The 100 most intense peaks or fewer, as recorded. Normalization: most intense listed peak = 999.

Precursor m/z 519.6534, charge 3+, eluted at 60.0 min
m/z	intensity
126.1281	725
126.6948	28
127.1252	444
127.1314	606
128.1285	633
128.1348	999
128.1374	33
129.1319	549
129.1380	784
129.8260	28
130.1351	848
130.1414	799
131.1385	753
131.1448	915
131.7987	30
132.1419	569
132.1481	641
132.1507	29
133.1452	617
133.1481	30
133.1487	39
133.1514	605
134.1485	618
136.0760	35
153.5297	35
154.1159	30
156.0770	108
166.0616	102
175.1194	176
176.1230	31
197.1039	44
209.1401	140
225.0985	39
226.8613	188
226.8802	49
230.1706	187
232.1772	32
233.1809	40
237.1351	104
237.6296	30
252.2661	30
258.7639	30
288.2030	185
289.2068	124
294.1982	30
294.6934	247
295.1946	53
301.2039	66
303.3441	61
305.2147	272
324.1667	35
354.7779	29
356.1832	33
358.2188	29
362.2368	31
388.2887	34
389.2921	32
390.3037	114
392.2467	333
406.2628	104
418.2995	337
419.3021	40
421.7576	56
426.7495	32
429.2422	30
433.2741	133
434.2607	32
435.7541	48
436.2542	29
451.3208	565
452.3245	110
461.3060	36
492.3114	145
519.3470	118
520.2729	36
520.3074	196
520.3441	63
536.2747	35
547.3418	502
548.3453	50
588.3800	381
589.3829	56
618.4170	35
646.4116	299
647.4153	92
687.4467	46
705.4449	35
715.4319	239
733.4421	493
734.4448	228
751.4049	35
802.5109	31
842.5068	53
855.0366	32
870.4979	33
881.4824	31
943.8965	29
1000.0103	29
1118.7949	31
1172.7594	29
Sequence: [+304.2071]-LEVSHVHK[+304.2071]
How sure: very strong
Elemental formula: C58[13C]14H119N15[15N]4O18; Intensity explained: 82%; Backbone bonds with an ion: 7 of 7; Neutral mass: 1555.938 Da
Interpreted peaks:
126.13: tag reporter
127.13: tag reporter
127.13: tag reporter
128.13: tag reporter
128.13: tag reporter
128.14: tag reporter
129.13: tag reporter
129.14: tag reporter
130.14: tag reporter
130.14: tag reporter
131.14: tag reporter
131.14: tag reporter
132.14: tag reporter
132.15: tag reporter
132.15: tag reporter
133.15: tag reporter
133.15: tag reporter
133.15: tag reporter
133.15: tag reporter
134.15: tag reporter
197.10: internal-SH-28
209.14: internal-HV-28
225.10: internal-SH
237.14: internal-HV
294.69: y2^2
295.19: y2^2 M+1
305.21: cleaved tag
324.17: internal-VSH
390.30: a1
418.30: b1
419.30: b1 M+1
426.75: b5-18^2
435.75: b5^2
436.25: b5^2 M+1
451.32: y1
452.32: y1 M+1
547.34: b2
548.35: b2 M+1
588.38: y2
589.38: y2 M+1
618.42: a3
646.41: b3
647.42: b3 M+1
687.45: y3
705.44: a4
715.43: b4-18
733.44: b4
734.44: b4 M+1
842.51: a5
870.50: b5

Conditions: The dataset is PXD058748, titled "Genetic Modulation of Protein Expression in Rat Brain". Sample organism: Rattus norvegicus. Cleaved with trypsin. The mass spectrometer used was Orbitrap Fusion, with HCD as the fragmentation method.